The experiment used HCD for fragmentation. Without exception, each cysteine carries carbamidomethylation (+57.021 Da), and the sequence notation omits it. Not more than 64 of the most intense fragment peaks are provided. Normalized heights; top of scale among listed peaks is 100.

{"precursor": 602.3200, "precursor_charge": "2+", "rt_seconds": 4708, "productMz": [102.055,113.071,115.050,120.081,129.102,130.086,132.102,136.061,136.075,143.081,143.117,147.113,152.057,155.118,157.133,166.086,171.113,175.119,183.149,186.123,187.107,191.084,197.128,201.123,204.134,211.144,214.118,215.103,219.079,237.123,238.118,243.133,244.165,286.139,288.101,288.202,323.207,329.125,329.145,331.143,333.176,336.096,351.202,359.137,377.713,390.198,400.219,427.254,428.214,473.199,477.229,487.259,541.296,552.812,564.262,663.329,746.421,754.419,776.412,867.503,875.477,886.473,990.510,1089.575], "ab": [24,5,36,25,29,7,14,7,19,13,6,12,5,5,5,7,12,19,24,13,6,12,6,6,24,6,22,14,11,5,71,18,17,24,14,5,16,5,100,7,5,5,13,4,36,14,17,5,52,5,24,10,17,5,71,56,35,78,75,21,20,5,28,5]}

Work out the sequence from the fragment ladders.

In neutral form, the 2+ precursor at m/z 602.3200 has a mass of 1202.625 Da.

y ladder (C-terminus first), start = water + proton (19.018):
y1 147.113: +128.095 = K
y2 204.134: +57.021 = G
y3 333.176: +129.042 = E
y4 390.198: +57.022 = G
y5 477.229: +87.031 = S
y6 564.262: +87.033 = S
y7 663.329: +99.067 = V
y8 776.412: +113.083 = L/I
y9 875.477: +99.065 = V
y10 990.510: +115.033 = D
y11 1089.575: +99.065 = V
Remaining mass between the last y ion and MH+: 114.06 = a gap consistent with N, or G + G

From the N-terminus, the b series, with one proton (1.007) as its origin:
b 115.050: +114.043 = a gap consistent with N, or G + G
b 214.118: +99.068 = V
b 329.145: +115.027 = D
b 428.214: +99.069 = V
b 541.296: +113.082 = L/I

The steps fix [gap 114.043]VDVLVSSGEGK, where a mass stands for residues that they leave open. I and L are not distinguished.

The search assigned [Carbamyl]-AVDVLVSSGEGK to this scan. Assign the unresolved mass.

Gap 114.043 -> [Carbamyl]-A (114.043)
The whole peptide comes to 1202.614 Da, against 1202.625 measured.

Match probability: 90%
Fragment assignments: y1 = 147.113, y2 = 204.134, y3 = 333.176, y4 = 390.198, y5 = 477.229, y6 = 564.262, y7 = 663.329, y8 = 776.412, y9 = 875.477, y10 = 990.510, y11 = 1089.575, b1 = 115.050, b2 = 214.118, b3 = 329.145, b4 = 428.214, b5 = 541.296, y1-H2O = 129.102, y1-NH3 = 130.086, y2-NH3 = 187.107, a2 = 186.123, a4 = 400.219, int(VD) = 215.103, int(VDVL) = 427.254, immonium E = 102.055